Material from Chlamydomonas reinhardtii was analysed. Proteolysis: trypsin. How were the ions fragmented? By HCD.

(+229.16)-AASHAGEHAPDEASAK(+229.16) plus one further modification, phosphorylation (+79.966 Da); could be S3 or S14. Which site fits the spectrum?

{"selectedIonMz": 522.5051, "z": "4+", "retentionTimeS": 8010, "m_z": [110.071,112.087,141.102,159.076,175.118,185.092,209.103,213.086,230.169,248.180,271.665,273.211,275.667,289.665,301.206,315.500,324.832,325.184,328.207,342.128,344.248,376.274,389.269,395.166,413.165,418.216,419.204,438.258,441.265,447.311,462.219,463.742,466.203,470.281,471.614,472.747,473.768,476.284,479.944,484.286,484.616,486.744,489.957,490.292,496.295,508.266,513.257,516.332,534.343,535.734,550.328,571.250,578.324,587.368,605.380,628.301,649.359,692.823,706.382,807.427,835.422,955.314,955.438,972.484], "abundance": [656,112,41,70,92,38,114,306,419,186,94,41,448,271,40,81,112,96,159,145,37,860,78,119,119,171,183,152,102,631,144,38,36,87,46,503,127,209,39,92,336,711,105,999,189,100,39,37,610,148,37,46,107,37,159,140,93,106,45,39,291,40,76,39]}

The observation of y3 at 534.343, b8 2+ at 535.734 and y4 at 605.380 is consistent with S3 and inconsistent with S14. Modification site S3, peptide (+229.16)-AAS(+79.97)HAGEHAPDEASAK(+229.16).

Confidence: secure, 99%
Assigned peaks: Imm-H 110.071 | AS internal 159.076 | PD-CO internal 185.092 | HA internal 209.103 | PD internal 213.086 | whole tag 230.169 | a1 273.211 | b4-H3PO4 2+ 289.665 | b1 301.206 | b5-H3PO4 2+ 325.184 | PDE internal 342.128 | a2 344.248 | y1 376.274 | HAGE internal 395.166 | APDE internal 413.165 | b7-H3PO4 2+ 418.216 | b3-H3PO4 441.265 | y2 447.311 | b8-H3PO4 2+ 486.744 | y3-H2O 516.332 | y3 534.343 | b8 2+ 535.734 | b9 2+ 571.250 | b4-H3PO4 578.324 | y4-H2O 587.368 | y4 605.380 | b11-H3PO4 2+ 628.301 | b5-H3PO4 649.359 | b12-H3PO4 2+ 692.823 | b6-H3PO4 706.382 | b7-H3PO4 835.422 | b8-H3PO4 972.484